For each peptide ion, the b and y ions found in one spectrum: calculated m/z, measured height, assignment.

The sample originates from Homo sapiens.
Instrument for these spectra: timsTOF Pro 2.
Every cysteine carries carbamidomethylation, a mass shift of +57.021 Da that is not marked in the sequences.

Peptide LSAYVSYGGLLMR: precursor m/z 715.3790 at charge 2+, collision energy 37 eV
201.123	29	b2
272.160	26	b3
306.159	34	y2
435.224	29	b4
532.328	31	y4
534.292	46	b5
589.349	40	y5
646.370	100	y6
784.388	5	b7
809.434	96	y7
896.466	83	y8
898.430	33	b9
995.534	71	y9
1158.598	33	y10
1229.635	20	y11
1316.667	30	y12

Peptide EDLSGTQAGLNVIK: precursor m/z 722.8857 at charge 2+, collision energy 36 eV
245.077	52	b2
260.197	26	y2
358.161	25	b3
359.265	25	y3
445.193	56	b4
473.308	25	y4
502.214	47	b5
586.392	9	y5
603.262	42	b6
643.414	61	y6
714.451	100	y7
731.321	22	b7
802.358	12	b8
842.509	22	y8
943.557	27	y9
1000.579	61	y10
1086.506	7	b11
1087.611	97	y11
1185.575	4	b12
1200.695	10	y12
1298.659	20	b13

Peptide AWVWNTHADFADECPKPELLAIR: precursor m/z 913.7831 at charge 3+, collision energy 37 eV
258.124	55	b2
357.192	40	b3
518.829	85	y9^2+
543.271	21	b4
598.845	35	y10^2+
657.314	47	b5
663.366	63	y11^2+
811.504	100	y7
829.932	23	y14^2+
895.421	8	b7
922.964	47	y16^2+
991.494	79	y17^2+
1042.017	60	y18^2+
1099.039	41	y19^2+
1192.079	51	y20^2+
1241.613	53	y21^2+
1414.617	34	b12
1440.752	35	y12
1543.660	52	b13

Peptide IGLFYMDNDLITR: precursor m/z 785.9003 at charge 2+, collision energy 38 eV
276.167	9	y2
284.197	29	b3
389.251	13	y3
431.265	16	b4
502.335	11	y4
594.329	13	b5
617.362	16	y5
725.369	6	b6
731.405	23	y6
840.396	4	b7
846.432	51	y7
954.439	1	b8
977.472	100	y8
1069.466	4	b9
1140.535	31	y9
1182.550	4	b10
1287.604	22	y10
1295.634	1	b11
1400.688	1	y11
1457.709	9	y12

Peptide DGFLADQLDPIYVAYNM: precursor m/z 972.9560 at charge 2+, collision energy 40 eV
427.165	33	y3
597.270	26	y5
619.272	45	b6
747.331	100	b7
760.333	87	y6
860.415	31	b8
970.470	10	y8
975.442	56	b9
1072.495	23	b10
1198.581	45	y10
1348.642	50	b12

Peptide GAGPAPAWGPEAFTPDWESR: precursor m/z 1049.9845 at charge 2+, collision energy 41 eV
354.177	100	b5
577.273	55	y4
708.346	63	b8
765.368	82	b9
789.353	66	y6
890.400	77	y7
991.463	33	b11
1037.469	22	y8
1062.500	22	b12
1108.506	28	y9
1310.616	67	b14
1334.601	74	y11
1391.623	50	y12
1577.702	33	y13

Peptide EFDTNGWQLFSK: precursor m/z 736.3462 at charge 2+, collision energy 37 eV
381.213	60	y3
494.297	85	y4
607.236	91	b5
622.356	26	y5
664.257	71	b6
808.435	100	y6
865.457	63	y7
979.500	60	y8
1195.574	53	y10

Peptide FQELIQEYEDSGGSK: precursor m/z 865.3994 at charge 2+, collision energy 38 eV
276.134	83	b2
405.177	100	b3
550.247	67	y6
631.345	11	b5
679.289	32	y7
971.395	23	y9
1051.510	72	b8
1099.454	30	y10
1212.538	24	y11
1454.665	60	y13

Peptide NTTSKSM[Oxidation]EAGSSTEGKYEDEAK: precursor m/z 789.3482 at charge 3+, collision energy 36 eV
404.178	100	b4
585.270	57	y10^2+
599.256	29	b12^2+
628.786	72	y11^2+
882.420	96	y7
1023.441	89	b10
1110.473	73	b11

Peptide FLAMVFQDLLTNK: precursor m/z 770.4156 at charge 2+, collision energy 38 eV
261.156	100	y2
261.160	90	b2
332.197	77	b3
362.203	71	y3
463.237	54	b4
475.287	71	y4
562.306	70	b5
588.372	51	y5
703.398	53	y6
831.457	75	y7
837.433	50	b7
978.525	84	y8
1065.544	58	b9
1077.594	81	y9
1178.628	70	b10
1208.634	72	y10
1279.672	9	y11
1279.676	46	b11